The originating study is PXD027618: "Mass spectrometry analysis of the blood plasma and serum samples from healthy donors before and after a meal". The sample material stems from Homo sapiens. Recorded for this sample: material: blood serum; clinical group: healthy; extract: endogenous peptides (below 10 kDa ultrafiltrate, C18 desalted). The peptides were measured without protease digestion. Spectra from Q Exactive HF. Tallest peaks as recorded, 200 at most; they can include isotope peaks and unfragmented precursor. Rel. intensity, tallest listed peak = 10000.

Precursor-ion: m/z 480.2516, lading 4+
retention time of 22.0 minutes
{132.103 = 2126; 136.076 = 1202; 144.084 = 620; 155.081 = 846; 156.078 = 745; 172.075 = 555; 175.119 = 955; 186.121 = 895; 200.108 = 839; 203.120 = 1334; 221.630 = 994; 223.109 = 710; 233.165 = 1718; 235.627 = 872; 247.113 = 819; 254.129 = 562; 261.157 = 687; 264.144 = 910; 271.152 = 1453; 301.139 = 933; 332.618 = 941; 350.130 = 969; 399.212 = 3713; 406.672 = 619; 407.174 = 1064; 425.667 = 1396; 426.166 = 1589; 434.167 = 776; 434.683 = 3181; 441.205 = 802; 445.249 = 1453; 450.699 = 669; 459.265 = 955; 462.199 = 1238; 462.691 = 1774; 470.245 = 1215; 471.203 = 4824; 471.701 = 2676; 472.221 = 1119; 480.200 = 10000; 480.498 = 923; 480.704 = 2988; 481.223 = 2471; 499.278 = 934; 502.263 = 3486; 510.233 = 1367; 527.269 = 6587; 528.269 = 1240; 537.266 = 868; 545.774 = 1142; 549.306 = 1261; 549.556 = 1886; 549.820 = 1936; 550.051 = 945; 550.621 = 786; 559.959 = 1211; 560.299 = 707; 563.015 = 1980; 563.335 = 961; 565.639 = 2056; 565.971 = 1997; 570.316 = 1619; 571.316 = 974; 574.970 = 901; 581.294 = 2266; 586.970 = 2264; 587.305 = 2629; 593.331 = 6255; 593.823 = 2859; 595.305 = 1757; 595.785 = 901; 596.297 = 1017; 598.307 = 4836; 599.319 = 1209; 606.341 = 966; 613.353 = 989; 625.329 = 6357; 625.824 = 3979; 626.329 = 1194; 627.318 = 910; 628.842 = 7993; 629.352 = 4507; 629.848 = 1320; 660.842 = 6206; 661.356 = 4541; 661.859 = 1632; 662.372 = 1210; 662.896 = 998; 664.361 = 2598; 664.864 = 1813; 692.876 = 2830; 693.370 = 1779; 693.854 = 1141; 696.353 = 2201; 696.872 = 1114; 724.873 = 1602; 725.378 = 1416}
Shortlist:
#1 NRQAGAAGSRM(+15.99)NFRPGVL | favoured
#2 NRQAGAAGSRMNFRP(+15.99)GVL | outside chance
Localization is not certain.
Source protein: Inter-alpha-trypsin inhibitor heavy chain H4 (ITIH4, Q14624); Measured neutral mass: 1916.977 Da
Assignments (best match):
y1	132.10
b2 2+	136.08
b3 2+	200.11
b4 2+	235.63
b2-NH3	254.13
b5 2+	264.14
b2	271.15
b3	399.21
b4	470.25
a5	499.28
b5-NH3	510.23
b5	527.27
b5 isotope	528.27
a6	570.32
a6 isotope	571.32
y11-CH4SO 2+	593.33
y11-CH4SO 2+ isotope	593.82
b17 3+	596.30
b6	598.31
b6 isotope	599.32
y11 2+	625.33
y11 2+ isotope	625.82
y11 2+ 2nd isotope	626.33
y12-CH4SO 2+	628.84
y12-CH4SO 2+ isotope	629.35
y12-CH4SO 2+ 2nd isotope	629.85
y12 2+	660.84
y13-CH4SO 2+	664.36
y13-CH4SO 2+ isotope	664.86
y14-CH4SO 2+	692.88
y14-CH4SO 2+ isotope	693.37
y13 2+	696.35
y14 2+	724.87
y14 2+ isotope	725.38